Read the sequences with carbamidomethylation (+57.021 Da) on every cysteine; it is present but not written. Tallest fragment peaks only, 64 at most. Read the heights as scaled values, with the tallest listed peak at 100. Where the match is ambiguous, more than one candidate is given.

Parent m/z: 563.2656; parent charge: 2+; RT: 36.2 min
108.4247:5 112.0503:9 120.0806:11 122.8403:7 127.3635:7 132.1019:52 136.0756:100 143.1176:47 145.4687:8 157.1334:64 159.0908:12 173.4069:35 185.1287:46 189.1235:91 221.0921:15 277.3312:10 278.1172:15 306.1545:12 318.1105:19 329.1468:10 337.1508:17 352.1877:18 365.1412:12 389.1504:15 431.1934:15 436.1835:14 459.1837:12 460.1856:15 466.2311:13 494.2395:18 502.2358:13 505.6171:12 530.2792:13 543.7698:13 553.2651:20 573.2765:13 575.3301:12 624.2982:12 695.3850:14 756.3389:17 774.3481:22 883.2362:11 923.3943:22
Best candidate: AIMDAASGGYGL - firm
Formula: C48H76N12O17S
Theoretical neutral mass: 1124.5172 Da
Precursor mass error: -0.5 ppm
Share of listed intensity explained: 62%
Backbone bonds with an ion: 8 of 11
Source protein: Heme-binding protein A (hbpA, A0A0D8FTQ9)
Location: 310-321
Stretches of unproven order: A1-I2, M3-D4
Identified fragments:
* 132.1019 = y1 +L
* 189.1235 = y2 +G
* 352.1877 = y3 +Y
* 466.2311 = y5 +GG
* 553.2651 = y6 +S
* 624.2982 = y7 +A
* 185.1287 = b2 +AI
* 431.1934 = b4 +MD
* 502.2358 = b5 +A
* 573.2765 = b6 +A
* 774.3481 = b9 +SGG
* 923.3943 = y10-H2O
* 756.3389 = b9-H2O
* 157.1334 = a2
* 221.0921 = int GY
* 318.1105 = int MDA
* 389.1504 = int MDAA
* 136.0756 = imm. Y

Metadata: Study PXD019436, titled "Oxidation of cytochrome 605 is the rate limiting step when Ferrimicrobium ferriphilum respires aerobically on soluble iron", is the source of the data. The sample was sourced from Ferrimicrobium acidiphilum DSM 19497. Conditions of this sample: strain: DSM 19497; material: cells. Proteolysis: trypsin. Spectra from Orbitrap Fusion, fragmentation method HCD.